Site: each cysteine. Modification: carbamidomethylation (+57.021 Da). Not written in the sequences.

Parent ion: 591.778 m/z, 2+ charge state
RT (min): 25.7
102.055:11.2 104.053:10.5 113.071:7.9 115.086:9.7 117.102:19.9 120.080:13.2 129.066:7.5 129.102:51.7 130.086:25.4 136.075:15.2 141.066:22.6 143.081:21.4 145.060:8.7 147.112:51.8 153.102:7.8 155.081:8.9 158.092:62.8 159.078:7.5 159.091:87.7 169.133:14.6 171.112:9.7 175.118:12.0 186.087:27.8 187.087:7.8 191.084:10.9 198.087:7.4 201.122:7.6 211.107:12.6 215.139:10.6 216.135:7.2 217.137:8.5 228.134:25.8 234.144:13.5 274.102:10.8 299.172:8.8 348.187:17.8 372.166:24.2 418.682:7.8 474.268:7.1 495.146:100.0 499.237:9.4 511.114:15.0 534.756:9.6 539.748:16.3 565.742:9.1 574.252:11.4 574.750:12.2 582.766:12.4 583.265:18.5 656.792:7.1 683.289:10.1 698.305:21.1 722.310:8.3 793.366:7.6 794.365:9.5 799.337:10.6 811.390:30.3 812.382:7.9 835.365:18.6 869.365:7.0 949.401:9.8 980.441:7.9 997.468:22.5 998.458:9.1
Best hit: NAWLNVDNSK, carrying a sodium ion in place of a proton (+21.982 Da) at an undetermined site - 0.90
Peak assignments:
ion	m/z
y1-H2O	129.102
y1-NH3	130.086
y1	147.112
a2	158.092
imm W	159.091
b2	186.087
y2-H2O	216.135
int LN	228.134
y2	234.144
y3	348.187
b3	372.166
y8^2+	499.237
y9^2+	534.756
precursor-H2O^2+	582.766
precursor-NH3^2+	583.265
y6	698.305
y7-NH3	794.365
y7	811.390
b7	835.365
y8-NH3	980.441
y8	997.468

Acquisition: Material from Salmo salar was analysed. Conditions of this sample: material: blood serum. Protein digestion was performed with trypsin. Data were collected with HCD fragmentation on Q Exactive.